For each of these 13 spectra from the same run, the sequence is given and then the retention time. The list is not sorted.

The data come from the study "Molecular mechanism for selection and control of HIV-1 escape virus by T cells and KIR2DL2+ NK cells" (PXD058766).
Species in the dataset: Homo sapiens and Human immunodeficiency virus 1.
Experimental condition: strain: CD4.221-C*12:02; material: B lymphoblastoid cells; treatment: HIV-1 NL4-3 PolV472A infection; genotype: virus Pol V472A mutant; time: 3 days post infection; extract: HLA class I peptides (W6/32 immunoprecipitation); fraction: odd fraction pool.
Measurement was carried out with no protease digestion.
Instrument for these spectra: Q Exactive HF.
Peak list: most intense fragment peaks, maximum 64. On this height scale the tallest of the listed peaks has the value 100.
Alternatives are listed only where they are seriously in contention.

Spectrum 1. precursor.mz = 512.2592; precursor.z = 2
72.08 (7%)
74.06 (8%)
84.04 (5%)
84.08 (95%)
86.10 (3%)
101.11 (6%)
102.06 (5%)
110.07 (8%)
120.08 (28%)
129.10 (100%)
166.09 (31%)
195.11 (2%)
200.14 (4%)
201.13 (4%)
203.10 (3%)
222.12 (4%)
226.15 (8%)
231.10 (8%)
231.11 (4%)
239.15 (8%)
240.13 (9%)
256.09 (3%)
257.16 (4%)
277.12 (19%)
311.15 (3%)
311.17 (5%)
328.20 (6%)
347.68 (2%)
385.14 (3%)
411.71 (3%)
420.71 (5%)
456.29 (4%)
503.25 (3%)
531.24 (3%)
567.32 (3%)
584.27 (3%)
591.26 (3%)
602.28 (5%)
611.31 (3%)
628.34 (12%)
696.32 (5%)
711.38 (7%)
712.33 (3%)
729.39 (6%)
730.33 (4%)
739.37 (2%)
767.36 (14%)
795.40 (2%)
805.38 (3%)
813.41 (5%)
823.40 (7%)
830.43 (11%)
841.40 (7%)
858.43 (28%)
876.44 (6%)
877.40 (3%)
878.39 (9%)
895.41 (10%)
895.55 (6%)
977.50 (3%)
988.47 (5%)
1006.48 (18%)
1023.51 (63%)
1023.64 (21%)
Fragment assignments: 166.09 -> y1, 696.32 -> y6, 767.36 -> y7, 895.41 -> y8, 257.16 -> b2, 328.20 -> b3, 456.29 -> b4, 628.34 -> b6, 729.39 -> b7, 858.43 -> b8, 277.12 -> y2-H2O, 877.40 -> y8-H2O, 878.39 -> y8-NH3, 239.15 -> b2-H2O, 240.13 -> b2-NH3, 311.17 -> b3-NH3, 611.31 -> b6-NH3, 711.38 -> b7-H2O, 841.40 -> b8-NH3, 420.71 -> b8-H2O++, 101.11 -> a1, 830.43 -> a8, 503.25 -> p-H2O++, 1023.51 -> p, 74.06 -> Imm-T, 84.04 -> Imm-E-H2O, 84.08 -> Imm-K-NH3, 102.06 -> Imm-E, 120.08 -> Imm-F
Suggested sequence: KQAKGDTEF
Confidence: confident, 99%
Other candidates: none
Eluted at 25.7 min

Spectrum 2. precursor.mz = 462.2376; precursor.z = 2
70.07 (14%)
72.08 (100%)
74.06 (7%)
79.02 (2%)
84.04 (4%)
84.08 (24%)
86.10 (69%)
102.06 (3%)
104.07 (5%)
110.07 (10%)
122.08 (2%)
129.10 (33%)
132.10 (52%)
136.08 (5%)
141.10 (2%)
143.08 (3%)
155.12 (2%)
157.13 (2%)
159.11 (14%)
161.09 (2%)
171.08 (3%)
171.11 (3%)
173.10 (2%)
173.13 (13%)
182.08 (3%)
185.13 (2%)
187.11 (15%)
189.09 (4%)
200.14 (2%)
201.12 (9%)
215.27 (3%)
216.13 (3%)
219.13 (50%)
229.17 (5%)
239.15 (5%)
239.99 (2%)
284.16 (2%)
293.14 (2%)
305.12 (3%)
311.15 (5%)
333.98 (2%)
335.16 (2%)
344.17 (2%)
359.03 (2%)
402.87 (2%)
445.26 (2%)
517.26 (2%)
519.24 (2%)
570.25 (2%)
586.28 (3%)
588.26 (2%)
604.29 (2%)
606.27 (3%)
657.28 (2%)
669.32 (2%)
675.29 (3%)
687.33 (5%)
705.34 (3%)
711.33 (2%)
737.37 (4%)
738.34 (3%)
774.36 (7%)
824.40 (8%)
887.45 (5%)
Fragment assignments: 132.10 -> y1, 219.13 -> y2, 737.37 -> y7, 824.40 -> y8, 187.11 -> b2, 517.26 -> b5, 604.29 -> b6, 705.34 -> b7, 201.12 -> y2-H2O, 586.28 -> b6-H2O, 687.33 -> b7-H2O, 344.17 -> b7-H2O++, 774.36 -> b8-H2O, 159.11 -> a2, 161.09 -> int ST-CO, 171.08 -> int ST-H2O, 189.09 -> int ST, 216.13 -> int SK, 72.08 -> Imm-V, 74.06 -> Imm-T, 84.08 -> Imm-K-NH3, 86.10 -> Imm-L/I
Suggested sequence: VSKDSSTSL
Confidence: confident, 99%
Other candidates: none
Eluted at 28.8 min

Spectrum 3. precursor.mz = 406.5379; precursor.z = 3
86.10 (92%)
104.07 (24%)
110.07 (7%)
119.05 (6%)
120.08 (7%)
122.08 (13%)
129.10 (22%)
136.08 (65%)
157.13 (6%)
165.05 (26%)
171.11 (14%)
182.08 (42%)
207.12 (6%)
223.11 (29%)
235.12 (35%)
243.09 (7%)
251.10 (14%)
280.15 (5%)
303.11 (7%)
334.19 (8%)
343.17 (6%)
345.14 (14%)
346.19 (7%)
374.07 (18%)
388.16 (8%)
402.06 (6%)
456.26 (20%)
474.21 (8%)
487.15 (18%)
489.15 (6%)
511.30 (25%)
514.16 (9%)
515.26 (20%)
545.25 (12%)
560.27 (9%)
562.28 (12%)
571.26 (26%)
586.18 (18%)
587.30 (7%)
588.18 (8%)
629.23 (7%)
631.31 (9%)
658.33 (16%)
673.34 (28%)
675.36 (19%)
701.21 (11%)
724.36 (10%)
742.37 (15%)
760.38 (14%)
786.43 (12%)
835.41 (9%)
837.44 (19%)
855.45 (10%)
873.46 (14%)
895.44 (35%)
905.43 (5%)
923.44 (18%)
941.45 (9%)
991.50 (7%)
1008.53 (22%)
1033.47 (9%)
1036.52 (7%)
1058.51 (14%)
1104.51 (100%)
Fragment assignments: 182.08 -> y1, 345.14 -> y2, 560.27 -> y4, 631.31 -> y5, 1033.47 -> y8, 1104.51 -> y9, 456.26 -> b4, 587.30 -> b5, 658.33 -> b6, 786.43 -> b7, 873.46 -> b8, 1036.52 -> b9, 855.45 -> b8-H2O, 157.13 -> a2, 1008.53 -> a9, 343.17 -> int ARD, 474.21 -> int ARDM, 86.10 -> Imm-L/I, 136.08 -> Imm-Y
Suggested sequence: LARDMAKSYY
Confidence: confident, 99%
Other candidates: none
Eluted at 37.2 min

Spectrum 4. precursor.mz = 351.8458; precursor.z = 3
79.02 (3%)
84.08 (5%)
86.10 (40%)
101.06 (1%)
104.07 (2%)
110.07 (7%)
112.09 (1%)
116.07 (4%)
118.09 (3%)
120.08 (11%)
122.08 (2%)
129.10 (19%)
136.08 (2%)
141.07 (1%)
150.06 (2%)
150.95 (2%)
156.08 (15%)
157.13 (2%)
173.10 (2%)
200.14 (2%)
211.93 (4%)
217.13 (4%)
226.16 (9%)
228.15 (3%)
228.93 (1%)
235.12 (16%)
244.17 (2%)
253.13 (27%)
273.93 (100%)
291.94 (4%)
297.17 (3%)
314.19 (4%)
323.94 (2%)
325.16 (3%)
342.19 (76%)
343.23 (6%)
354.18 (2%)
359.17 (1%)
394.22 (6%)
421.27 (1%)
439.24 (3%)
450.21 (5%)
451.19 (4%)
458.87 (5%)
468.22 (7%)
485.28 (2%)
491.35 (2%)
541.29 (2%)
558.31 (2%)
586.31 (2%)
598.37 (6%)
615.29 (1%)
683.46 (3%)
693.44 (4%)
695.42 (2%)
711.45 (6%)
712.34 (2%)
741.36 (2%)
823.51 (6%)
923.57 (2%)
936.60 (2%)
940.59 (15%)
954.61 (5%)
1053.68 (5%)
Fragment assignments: 156.08 -> y1, 253.13 -> y2, 354.18 -> y3, 468.22 -> y4, 615.29 -> y5, 712.34 -> y6, 228.15 -> b2, 342.19 -> b3, 439.24 -> b4, 586.31 -> b5, 235.12 -> y2-H2O, 450.21 -> y4-H2O, 451.19 -> y4-NH3, 325.16 -> b3-NH3, 314.19 -> a3, 558.31 -> a5, 110.07 -> Imm-H, 112.09 -> Imm-R-NH3, 120.08 -> Imm-F
Suggested sequence: RANPFNTPH
Confidence: confident, 99%
Other candidates: none
Probable second peptide in the scan: IAREKLPKV (3+, m/z 351.90): 118.09 -> y1, 343.23 -> y3, 598.37 -> b5, 711.45 -> b6, 936.60 -> b8, 940.59 -> y8
Eluted at 31.8 min

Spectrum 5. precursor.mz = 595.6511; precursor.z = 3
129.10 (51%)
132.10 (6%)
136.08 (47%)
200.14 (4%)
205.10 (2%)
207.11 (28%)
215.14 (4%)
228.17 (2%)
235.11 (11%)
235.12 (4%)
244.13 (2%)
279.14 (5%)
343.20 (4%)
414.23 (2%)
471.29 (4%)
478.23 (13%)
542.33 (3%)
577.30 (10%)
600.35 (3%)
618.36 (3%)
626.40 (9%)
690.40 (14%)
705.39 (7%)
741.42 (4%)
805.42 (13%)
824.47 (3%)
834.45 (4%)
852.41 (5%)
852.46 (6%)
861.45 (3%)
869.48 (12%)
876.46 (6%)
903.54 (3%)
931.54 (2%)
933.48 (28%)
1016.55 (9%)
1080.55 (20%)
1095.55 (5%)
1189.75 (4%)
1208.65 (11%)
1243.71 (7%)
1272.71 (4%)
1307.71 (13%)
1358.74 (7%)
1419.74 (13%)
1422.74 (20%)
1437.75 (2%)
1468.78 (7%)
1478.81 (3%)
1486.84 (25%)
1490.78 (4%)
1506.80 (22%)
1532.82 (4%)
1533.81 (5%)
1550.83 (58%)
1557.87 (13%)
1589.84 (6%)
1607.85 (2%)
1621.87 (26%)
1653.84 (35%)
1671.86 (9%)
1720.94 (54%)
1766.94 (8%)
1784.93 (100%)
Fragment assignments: 132.10 -> y1, 279.14 -> y2, 690.40 -> y6, 805.42 -> y7, 876.46 -> y8, 933.48 -> y9, 1080.55 -> y10, 1208.65 -> y11, 1307.71 -> y12, 1422.74 -> y13, 1550.83 -> y14, 1621.87 -> y15, 235.11 -> b2, 478.23 -> b4, 577.30 -> b5, 705.39 -> b6, 852.46 -> b7, 1095.55 -> b10, 1506.80 -> b14, 1653.84 -> b15, 215.14 -> y2-CH4SO, 626.40 -> y6-CH4SO, 741.42 -> y7-CH4SO, 869.48 -> y9-CH4SO, 1016.55 -> y10-CH4SO, 1243.71 -> y12-CH4SO, 1358.74 -> y13-CH4SO, 1486.84 -> y14-CH4SO, 1532.82 -> y14-H2O, 1533.81 -> y14-NH3, 1557.87 -> y15-CH4SO, 834.45 -> b7-H2O, 1589.84 -> b15-CH4SO, 207.11 -> a2, 824.47 -> a7, 1478.81 -> a14, 1784.93 -> p, 200.14 -> int AK, 205.10 -> int FG, 228.17 -> int VK, 244.13 -> int KD, 343.20 -> int KDV, 414.23 -> int AKDV, 471.29 -> int KDVK, 136.08 -> Imm-Y
Suggested sequence: YAKDVKFGADARALM(+15.99)L
Confidence: confident, 99%
Other candidates: none
Eluted at 49.4 min

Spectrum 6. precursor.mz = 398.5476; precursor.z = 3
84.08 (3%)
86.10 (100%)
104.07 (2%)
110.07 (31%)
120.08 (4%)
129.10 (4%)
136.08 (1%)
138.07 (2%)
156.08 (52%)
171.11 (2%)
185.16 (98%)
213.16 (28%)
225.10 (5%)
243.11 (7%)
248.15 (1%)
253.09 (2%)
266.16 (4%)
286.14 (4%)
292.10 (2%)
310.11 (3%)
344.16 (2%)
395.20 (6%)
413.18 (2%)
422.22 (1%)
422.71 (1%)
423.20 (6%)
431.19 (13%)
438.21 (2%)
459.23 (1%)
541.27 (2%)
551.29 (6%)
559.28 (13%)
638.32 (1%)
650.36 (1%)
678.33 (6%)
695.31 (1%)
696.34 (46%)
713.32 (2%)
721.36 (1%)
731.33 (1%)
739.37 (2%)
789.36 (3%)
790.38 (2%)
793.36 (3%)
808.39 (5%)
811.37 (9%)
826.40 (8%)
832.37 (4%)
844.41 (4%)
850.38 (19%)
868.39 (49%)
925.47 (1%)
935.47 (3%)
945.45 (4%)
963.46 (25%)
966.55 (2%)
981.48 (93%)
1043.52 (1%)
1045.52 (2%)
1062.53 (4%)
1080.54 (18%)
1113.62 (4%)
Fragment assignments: 156.08 -> y1, 243.11 -> y2, 344.16 -> y3, 431.19 -> y4, 559.28 -> y5, 696.34 -> y6, 811.37 -> y7, 868.39 -> y8, 981.48 -> y9, 1080.54 -> y10, 213.16 -> b2, 138.07 -> y1-H2O, 225.10 -> y2-H2O, 413.18 -> y4-H2O, 541.27 -> y5-H2O, 678.33 -> y6-H2O, 793.36 -> y7-H2O, 850.38 -> y8-H2O, 963.46 -> y9-H2O, 1062.53 -> y10-H2O, 185.16 -> a2, 171.11 -> int IG, 253.09 -> int DH, 266.16 -> int HK, 286.14 -> int IGD, 310.11 -> int GDH, 423.20 -> int IGDH, 438.21 -> int GDHK, 84.08 -> Imm-K-NH3, 86.10 -> Imm-L/I, 110.07 -> Imm-H
Suggested sequence: LVIGDHKSTSH
Confidence: confident, 99%
Other candidates: none
Eluted at 26.6 min

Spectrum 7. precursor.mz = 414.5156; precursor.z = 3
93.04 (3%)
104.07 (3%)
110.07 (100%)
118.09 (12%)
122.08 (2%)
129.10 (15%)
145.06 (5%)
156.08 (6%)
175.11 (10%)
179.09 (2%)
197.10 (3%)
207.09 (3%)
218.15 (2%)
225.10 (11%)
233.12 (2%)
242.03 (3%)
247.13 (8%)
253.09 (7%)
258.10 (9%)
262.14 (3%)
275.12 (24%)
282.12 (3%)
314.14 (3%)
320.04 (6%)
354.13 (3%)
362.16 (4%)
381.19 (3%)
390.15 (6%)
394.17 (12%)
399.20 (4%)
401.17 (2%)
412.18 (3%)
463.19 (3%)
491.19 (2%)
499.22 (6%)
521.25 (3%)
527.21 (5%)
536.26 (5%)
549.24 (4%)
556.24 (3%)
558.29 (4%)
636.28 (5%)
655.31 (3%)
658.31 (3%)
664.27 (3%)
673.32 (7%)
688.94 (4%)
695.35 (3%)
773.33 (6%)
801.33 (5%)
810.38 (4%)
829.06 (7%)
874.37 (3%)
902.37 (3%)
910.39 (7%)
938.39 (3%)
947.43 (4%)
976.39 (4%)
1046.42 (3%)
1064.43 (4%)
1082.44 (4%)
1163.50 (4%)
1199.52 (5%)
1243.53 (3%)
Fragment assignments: 556.24 -> y5, 275.12 -> b2, 412.18 -> b3, 549.24 -> b4, 910.39 -> b7, 314.14 -> y3-H2O, 401.17 -> y4-H2O, 394.17 -> b3-H2O, 247.13 -> a2, 521.25 -> a4, 197.10 -> int HS-CO, 207.09 -> int HS-H2O, 225.10 -> int HS, 362.16 -> int HHS, 499.22 -> int HHHS, 110.07 -> Imm-H
Suggested sequence: HHHHHHSESP
Confidence: confident, 98%
Other candidates: none
Eluted at 19.5 min

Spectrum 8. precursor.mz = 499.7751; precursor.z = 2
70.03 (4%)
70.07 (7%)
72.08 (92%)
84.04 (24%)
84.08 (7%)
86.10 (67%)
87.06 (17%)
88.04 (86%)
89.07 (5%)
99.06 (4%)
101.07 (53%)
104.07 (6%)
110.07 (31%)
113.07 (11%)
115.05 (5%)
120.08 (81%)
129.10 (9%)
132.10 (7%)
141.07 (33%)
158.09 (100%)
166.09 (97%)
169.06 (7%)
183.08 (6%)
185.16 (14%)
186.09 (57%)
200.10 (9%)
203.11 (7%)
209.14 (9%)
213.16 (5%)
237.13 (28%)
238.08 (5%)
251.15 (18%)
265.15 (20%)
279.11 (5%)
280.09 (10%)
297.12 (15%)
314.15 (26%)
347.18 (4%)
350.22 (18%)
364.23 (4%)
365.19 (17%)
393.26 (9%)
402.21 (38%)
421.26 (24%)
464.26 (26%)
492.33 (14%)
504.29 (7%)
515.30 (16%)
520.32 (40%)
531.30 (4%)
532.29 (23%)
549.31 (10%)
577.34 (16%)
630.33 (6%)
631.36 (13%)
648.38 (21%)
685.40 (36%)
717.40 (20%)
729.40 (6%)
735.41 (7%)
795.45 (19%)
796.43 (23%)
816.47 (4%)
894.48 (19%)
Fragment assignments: 166.09 -> y1, 265.15 -> y2, 402.21 -> y3, 515.30 -> y4, 685.40 -> y6, 186.09 -> b2, 314.15 -> b3, 796.43 -> y7-NH3, 169.06 -> b2-NH3, 297.12 -> b3-NH3, 87.06 -> a1, 158.09 -> a2, 200.10 -> int AQ, 209.14 -> int HV-CO, 237.13 -> int HV, 251.15 -> int LH, 350.22 -> int LHV, 364.23 -> int LLH, 421.26 -> int GLLH, 72.08 -> Imm-V, 84.04 -> Imm-Q-NH3, 86.10 -> Imm-L/I, 101.07 -> Imm-Q, 110.07 -> Imm-H, 120.08 -> Imm-F
Suggested sequence: NAQGLLHVF
Confidence: confident, 99%
Other candidates: none
Eluted at 60.5 min

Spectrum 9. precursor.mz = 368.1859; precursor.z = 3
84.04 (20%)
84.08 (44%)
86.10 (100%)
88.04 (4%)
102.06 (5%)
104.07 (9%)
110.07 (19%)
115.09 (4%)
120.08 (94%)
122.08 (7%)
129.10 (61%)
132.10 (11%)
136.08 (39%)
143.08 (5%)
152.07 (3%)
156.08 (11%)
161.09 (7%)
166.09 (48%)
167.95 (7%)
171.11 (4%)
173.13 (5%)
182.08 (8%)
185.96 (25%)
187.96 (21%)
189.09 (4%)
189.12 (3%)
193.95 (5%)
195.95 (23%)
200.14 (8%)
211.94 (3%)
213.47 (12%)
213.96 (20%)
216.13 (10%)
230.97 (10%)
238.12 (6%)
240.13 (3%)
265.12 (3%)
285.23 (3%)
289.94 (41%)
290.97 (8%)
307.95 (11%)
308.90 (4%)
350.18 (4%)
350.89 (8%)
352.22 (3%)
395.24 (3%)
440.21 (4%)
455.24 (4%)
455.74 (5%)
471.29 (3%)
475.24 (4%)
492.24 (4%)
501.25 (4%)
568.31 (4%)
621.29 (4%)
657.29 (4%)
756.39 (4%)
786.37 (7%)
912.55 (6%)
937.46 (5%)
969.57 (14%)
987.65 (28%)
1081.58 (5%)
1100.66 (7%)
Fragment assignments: 166.09 -> y1, 786.37 -> y6, 501.25 -> y8++, 189.09 -> b2, 937.46 -> b8, 492.24 -> y8-H2O++, 756.39 -> b7-H2O, 161.09 -> a2, 84.04 -> Imm-E-H2O, 84.08 -> Imm-K-NH3, 102.06 -> Imm-E, 120.08 -> Imm-F, 136.08 -> Imm-Y
Suggested sequence: TSKEAKEYF
Confidence: fairly confident, 95%
Other candidates: none
Eluted at 32.3 min

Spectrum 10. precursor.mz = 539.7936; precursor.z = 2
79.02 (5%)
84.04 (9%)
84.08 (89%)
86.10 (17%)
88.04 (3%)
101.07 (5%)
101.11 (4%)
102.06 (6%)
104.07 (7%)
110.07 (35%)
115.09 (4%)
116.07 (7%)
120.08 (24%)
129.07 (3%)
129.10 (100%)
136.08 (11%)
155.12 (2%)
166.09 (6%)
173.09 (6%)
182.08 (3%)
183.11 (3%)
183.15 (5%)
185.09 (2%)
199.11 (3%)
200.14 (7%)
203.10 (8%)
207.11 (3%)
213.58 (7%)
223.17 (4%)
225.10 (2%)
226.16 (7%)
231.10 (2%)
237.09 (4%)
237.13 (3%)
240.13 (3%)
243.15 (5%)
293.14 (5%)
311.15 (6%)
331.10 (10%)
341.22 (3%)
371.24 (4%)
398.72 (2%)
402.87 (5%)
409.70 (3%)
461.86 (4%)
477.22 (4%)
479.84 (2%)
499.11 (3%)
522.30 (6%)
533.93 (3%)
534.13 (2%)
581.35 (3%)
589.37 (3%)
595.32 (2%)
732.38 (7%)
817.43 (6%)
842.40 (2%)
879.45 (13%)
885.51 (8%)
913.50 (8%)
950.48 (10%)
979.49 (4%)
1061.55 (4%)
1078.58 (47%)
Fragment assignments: 166.09 -> y1, 595.32 -> y5, 732.38 -> y6, 879.45 -> y7, 950.48 -> y8, 200.14 -> b2, 913.50 -> b8, 183.11 -> b2-NH3, 398.72 -> b7-H2O++, 101.11 -> a1, 885.51 -> a8, 1078.58 -> p, 84.08 -> Imm-K-NH3, 110.07 -> Imm-H, 120.08 -> Imm-F
Suggested sequence: KAFHRSSVF
Confidence: confident, 99%
Other candidates: none
Eluted at 30.2 min

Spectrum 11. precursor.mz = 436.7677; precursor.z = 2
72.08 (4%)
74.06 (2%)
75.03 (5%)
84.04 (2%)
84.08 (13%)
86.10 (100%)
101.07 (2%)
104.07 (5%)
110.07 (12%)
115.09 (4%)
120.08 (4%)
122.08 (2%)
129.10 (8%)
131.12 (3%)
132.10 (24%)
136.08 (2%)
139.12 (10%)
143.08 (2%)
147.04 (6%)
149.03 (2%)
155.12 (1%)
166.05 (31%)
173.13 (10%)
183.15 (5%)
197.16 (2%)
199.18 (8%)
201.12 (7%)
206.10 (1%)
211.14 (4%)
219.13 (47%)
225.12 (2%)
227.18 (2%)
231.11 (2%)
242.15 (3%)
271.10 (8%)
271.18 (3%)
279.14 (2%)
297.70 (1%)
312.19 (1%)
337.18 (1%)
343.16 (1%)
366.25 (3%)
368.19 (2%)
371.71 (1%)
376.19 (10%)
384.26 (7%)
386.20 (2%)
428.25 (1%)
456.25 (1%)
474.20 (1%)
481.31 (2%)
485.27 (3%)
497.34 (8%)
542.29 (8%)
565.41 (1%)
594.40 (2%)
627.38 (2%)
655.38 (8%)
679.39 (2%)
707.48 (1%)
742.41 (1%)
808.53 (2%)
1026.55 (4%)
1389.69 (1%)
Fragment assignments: 166.05 -> y1, 279.14 -> y2, 376.19 -> y3, 143.08 -> b2, 271.18 -> b3, 384.26 -> b4, 497.34 -> b5, 594.40 -> b6, 297.70 -> b6++, 707.48 -> b7, 312.19 -> y3-CH4SO, 366.25 -> b4-H2O, 115.09 -> a2, 428.25 -> p-NH3++, 183.15 -> int LP-CO, 199.18 -> int IL-CO, 211.14 -> int LP, 227.18 -> int IL, 84.08 -> Imm-K-NH3, 86.10 -> Imm-L/I
Suggested sequence: AAKILPIM(+15.99)
Confidence: confident, 99%
Other candidates: none
Eluted at 48.4 min

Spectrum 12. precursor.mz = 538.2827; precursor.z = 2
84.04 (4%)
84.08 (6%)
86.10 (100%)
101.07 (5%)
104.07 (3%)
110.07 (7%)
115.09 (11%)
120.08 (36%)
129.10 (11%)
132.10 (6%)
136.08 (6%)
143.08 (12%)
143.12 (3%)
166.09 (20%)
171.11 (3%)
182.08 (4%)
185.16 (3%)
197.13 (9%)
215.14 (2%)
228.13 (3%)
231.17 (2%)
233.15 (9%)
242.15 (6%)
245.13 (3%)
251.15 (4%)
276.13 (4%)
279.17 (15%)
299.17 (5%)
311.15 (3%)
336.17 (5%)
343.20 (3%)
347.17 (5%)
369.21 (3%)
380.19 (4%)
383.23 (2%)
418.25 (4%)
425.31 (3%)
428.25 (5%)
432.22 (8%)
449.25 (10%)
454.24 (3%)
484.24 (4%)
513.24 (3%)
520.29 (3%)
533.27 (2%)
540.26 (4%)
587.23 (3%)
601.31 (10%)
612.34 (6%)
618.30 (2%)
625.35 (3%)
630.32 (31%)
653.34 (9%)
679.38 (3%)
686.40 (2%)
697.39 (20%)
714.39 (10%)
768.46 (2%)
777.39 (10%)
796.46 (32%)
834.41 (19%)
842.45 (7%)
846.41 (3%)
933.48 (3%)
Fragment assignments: 182.08 -> y1, 432.22 -> y3, 533.27 -> y4, 630.32 -> y5, 777.39 -> y6, 834.41 -> y7, 933.48 -> y8, 143.08 -> b2, 242.15 -> b3, 299.17 -> b4, 380.19 -> y6-H2O++, 115.09 -> a2, 143.12 -> int AV-CO, 171.11 -> int AV, 228.13 -> int AVG, 245.13 -> int FP, 251.15 -> int HL, 336.17 -> int PTH, 449.25 -> int PTHL, 86.10 -> Imm-L/I, 110.07 -> Imm-H, 120.08 -> Imm-F, 136.08 -> Imm-Y
Suggested sequence: AAVGFPTHLY
Confidence: confident, 99%
Other candidates: none
Eluted at 58.4 min

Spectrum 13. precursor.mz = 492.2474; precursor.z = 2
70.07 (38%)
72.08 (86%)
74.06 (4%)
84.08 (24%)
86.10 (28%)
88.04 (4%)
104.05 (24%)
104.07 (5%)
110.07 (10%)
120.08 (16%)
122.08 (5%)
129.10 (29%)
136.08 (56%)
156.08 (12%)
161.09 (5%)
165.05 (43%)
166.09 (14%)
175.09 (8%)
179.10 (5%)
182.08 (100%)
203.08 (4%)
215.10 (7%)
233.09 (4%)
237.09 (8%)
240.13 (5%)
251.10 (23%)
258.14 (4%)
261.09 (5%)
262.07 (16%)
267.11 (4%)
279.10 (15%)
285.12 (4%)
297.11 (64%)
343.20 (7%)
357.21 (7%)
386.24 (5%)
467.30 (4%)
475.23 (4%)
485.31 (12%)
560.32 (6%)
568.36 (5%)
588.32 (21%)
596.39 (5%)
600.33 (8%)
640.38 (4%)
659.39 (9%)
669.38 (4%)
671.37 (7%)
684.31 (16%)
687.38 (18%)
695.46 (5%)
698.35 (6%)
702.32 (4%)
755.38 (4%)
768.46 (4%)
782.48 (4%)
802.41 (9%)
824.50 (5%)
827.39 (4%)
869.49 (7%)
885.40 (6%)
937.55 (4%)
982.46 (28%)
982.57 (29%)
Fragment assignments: 182.08 -> y1, 297.11 -> y2, 203.08 -> b2, 475.23 -> b5, 588.32 -> b6, 687.38 -> b7, 802.41 -> b8, 279.10 -> y2-H2O, 669.38 -> b7-H2O, 175.09 -> a2, 560.32 -> a6, 659.39 -> a7, 215.10 -> int VD, 240.13 -> int GSL-H2O, 258.14 -> int GSL, 357.21 -> int GSLV, 386.24 -> int KGSL, 72.08 -> Imm-V, 84.08 -> Imm-K-NH3, 86.10 -> Imm-L/I, 88.04 -> Imm-D, 104.05 -> Imm-M, 136.08 -> Imm-Y
Suggested sequence: MAKGSLVDY
Confidence: confident, 99%
Other candidates: none
Eluted at 43.1 min